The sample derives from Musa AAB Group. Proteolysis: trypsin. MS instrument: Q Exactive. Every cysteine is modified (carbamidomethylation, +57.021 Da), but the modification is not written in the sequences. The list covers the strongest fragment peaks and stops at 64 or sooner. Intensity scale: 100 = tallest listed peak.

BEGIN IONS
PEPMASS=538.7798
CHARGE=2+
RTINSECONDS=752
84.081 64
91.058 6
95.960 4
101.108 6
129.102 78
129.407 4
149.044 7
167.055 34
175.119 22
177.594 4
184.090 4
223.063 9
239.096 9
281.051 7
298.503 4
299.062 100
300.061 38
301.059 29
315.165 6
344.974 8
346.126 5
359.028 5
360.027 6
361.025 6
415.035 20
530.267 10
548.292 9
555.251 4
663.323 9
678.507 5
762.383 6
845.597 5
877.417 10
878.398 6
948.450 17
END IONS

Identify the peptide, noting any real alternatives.
KADVDMNKR
ID confidence: 99%

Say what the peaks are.
175.119 [y1]; 548.292 [y4]; 663.323 [y5]; 762.383 [y6]; 877.417 [y7]; 948.450 [y8]; 315.165 [b3]; 101.108 [a1]; 530.267 [p-NH3++]; 84.081 [imm. K-NH3]

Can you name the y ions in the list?
y1, y4, y5, y6, y7 and y8.